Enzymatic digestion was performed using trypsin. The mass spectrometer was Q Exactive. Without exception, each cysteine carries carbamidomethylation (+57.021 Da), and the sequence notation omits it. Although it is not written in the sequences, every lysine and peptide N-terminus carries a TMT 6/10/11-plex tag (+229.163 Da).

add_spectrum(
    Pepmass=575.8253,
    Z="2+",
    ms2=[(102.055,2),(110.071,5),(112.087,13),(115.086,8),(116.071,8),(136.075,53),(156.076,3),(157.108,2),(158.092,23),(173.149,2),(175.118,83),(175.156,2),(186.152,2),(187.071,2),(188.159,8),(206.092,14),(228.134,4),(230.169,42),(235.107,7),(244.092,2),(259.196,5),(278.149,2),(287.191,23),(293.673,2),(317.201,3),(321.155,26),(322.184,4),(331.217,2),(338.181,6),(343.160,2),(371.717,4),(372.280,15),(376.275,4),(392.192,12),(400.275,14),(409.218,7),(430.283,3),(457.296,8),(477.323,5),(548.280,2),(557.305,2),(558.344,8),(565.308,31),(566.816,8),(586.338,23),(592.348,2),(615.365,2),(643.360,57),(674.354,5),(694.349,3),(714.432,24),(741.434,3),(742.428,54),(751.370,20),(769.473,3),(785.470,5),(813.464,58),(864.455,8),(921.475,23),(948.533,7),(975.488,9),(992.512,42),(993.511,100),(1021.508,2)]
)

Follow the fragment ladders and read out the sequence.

Precursor neutral mass is 1149.636 Da (m/z 575.8253, charge state 2+).

The y series goes from the C-terminus, and its starting value is water plus a proton (19.018):
y1 175.118: +156.100 = R
y2 338.181: +163.063 = Y
y3 409.218: +71.037 = A
y(n) 565.308: +156.090 = a gap that may be R, or G + V (this step gives no order)
y(n) 694.349: +129.041 = E
y(n) 751.370: +57.021 = G
y(n) 864.455: +113.085 = L/I
Final y -> MH+: 286.19 = G with the terminal +229.16

Here is the b series, read from the N-terminus and starting from a proton (1.007):
b1 287.191: +286.184 = G with the terminal +229.16
b2 400.275: +113.084 = L/I
b3 457.296: +57.021 = G
b4 586.338: +129.042 = E
b5 643.360: +57.022 = G
b6 742.428: +99.068 = V
b7 813.464: +71.036 = A
Interval from the last b ion to the full peptide (MH+ less H2O): 319.17 = a gap that may be R + Y (this step gives no order)

Peptide: GIGEGVAYR | calculated mass: 1149.635 Da. Note that the steps do not separate L from I.

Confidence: high, 99%
Interpreted peaks: y1 (175.118), b7 (813.464), b5 (643.360), b6 (742.428), immonium Y (136.075), whole tag (230.169), y5 (565.308), y2-NH3 (321.155), a6 (714.432), y1-NH3 (158.092), b1 (287.191), b4 (586.338), y7 (751.370), a2 (372.280), b2 (400.275), immonium R-NH3 (112.087), y3-NH3 (392.192), a4 (558.344), y8 (864.455), p-H2O++ (566.816), b3 (457.296), AY internal (235.107), y3 (409.218), y2 (338.181), a1 (259.196), a7 (785.470), GVA internal (228.134), y6 (694.349), GEG internal (244.092), y1-H2O (157.108), y5-NH3 (548.280), GE internal (187.071), GEGV internal (343.160), immonium E (102.055), a5 (615.365)